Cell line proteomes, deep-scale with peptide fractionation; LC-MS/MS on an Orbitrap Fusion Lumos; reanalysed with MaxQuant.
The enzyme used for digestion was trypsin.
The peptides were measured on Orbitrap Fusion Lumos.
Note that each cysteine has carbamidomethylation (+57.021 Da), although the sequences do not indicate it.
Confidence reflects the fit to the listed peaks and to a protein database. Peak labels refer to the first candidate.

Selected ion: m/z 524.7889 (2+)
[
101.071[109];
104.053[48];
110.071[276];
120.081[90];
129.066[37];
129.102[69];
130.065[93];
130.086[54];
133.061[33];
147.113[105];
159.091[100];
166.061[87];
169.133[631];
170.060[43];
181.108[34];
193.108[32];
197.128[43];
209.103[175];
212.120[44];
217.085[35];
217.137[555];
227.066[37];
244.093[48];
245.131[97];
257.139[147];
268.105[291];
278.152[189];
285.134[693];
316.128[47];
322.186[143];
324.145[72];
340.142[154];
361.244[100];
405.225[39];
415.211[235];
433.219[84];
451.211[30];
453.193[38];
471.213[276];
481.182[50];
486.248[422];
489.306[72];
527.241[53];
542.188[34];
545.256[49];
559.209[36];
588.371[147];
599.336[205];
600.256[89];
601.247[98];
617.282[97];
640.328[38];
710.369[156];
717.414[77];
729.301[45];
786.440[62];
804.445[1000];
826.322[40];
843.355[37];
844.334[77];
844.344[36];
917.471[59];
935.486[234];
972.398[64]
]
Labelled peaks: 147.113 is y1 +K; 361.244 is y3 +TL; 489.306 is y4 +Q; 588.371 is y5 +V; 717.414 is y6 +E; 804.445 is y7 +S; 935.486 is y8 +M; 245.131 is b2 +LM; 129.102 is y1-H2O; 130.086 is y1-NH3; 786.440 is y7-H2O; 917.471 is y8-H2O; 217.137 is a2; 101.071 is imm Q; 104.053 is imm M
Putative peptide: LMSEVQTLK
Confidence in the match: 99%
Modified residues: none | Chemical formula: C45H81N11O15S | Calculated mass: 1047.5634 Da | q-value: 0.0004 | Residues the ladder does not order: T7-L8